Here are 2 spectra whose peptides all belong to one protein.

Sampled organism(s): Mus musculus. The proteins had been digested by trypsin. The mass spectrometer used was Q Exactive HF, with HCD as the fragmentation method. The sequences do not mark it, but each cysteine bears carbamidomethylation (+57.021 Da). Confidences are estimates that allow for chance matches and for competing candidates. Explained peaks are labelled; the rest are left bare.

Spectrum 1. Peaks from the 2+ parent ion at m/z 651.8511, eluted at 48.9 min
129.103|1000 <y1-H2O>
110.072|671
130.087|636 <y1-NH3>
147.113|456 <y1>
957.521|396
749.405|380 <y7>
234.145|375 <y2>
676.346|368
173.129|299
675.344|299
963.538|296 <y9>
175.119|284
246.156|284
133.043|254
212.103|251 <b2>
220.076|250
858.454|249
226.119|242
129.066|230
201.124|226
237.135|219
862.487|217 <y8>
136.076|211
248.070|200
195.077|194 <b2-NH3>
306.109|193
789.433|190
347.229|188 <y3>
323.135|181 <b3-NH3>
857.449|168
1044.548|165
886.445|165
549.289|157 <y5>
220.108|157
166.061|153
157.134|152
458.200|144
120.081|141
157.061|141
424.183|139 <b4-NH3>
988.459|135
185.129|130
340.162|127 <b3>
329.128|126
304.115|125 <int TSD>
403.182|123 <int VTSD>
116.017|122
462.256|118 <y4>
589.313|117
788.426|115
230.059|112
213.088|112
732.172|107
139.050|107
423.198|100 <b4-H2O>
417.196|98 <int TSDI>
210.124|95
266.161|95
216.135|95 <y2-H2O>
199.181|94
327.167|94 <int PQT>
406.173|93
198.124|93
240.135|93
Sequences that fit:
1) NPQTLVTSDISK (confidence 99%)

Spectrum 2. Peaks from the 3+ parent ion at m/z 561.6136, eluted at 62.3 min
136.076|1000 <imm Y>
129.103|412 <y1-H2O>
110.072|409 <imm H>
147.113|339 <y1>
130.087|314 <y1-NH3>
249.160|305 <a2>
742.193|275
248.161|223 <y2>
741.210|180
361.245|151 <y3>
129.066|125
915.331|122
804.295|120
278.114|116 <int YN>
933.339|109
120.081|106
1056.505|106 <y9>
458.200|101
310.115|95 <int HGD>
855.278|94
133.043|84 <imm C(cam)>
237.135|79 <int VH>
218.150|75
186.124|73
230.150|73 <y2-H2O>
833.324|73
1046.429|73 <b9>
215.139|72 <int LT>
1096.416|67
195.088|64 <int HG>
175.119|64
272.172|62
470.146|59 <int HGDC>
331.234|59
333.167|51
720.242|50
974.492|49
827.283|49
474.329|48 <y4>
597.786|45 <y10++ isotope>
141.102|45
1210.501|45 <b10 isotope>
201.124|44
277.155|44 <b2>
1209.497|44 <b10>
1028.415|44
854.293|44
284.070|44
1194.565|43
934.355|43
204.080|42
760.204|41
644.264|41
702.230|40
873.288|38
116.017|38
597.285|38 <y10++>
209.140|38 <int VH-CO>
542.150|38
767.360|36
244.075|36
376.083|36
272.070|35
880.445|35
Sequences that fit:
1) LYNVHGDCSYILTK (confidence 99%)

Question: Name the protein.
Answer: Mucin-2 (Muc5b, E9Q5I3).